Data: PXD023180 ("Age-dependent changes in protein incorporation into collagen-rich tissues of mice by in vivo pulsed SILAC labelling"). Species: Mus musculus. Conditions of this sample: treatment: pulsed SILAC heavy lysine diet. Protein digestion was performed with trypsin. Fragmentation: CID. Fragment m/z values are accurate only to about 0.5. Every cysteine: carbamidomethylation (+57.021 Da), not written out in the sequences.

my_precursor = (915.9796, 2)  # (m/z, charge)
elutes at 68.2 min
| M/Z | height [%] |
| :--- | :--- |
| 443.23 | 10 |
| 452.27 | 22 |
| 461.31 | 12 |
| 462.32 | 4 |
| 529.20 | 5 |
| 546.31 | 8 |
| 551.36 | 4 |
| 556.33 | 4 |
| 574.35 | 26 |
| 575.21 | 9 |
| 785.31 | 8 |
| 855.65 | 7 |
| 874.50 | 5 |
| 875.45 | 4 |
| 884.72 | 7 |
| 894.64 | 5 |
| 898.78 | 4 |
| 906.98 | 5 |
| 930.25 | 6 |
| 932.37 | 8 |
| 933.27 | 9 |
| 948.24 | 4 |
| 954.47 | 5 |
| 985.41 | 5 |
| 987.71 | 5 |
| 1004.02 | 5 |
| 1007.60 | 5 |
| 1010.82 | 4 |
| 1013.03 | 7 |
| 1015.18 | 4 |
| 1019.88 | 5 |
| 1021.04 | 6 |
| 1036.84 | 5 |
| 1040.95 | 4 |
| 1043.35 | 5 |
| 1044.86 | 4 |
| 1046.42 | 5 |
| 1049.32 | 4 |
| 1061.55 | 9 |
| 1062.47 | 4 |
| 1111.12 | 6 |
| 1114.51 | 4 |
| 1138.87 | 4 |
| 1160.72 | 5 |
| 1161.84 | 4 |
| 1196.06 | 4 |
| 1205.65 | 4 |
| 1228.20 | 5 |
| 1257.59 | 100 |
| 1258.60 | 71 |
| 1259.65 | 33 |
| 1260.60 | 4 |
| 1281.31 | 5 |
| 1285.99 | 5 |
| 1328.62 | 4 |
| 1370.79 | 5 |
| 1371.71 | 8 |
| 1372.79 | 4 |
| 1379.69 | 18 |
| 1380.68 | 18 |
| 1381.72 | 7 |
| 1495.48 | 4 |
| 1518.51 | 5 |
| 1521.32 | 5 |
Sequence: FALEIPVEFSM[Oxidation]VPMAK[Label:13C(6)]
Est. probability: 99%
Modifications: oxidation on M11 and a heavy SILAC label on K16 | Molecular formula: C79[13C]6H133N17O23S2 | Calculated mass: 1829.9403 Da | Precursor mass error: +2.4 ppm | Matched intensity: 60% | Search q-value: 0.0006 | Order taken from the database: F1-E4, S10-M11, P13-K16
Peak identities:
443.23 b(4)-H2O
452.27 y(4)
461.31 b(4)
462.32 b(4) isotope
546.31 a(5)
551.36 y(5)
556.33 b(5)-H2O
574.35 b(5)
575.21 b(5) isotope
785.31 y(7)
906.98 p-H2O^2
932.37 y(8)
1046.42 b(9)
1061.55 y(9)
1062.47 y(9) isotope
1160.72 y(10)
1161.84 y(10) isotope
1257.59 y(11)
1258.60 y(11) isotope
1370.79 y(12)
1379.69 b(12)
1380.68 b(12) isotope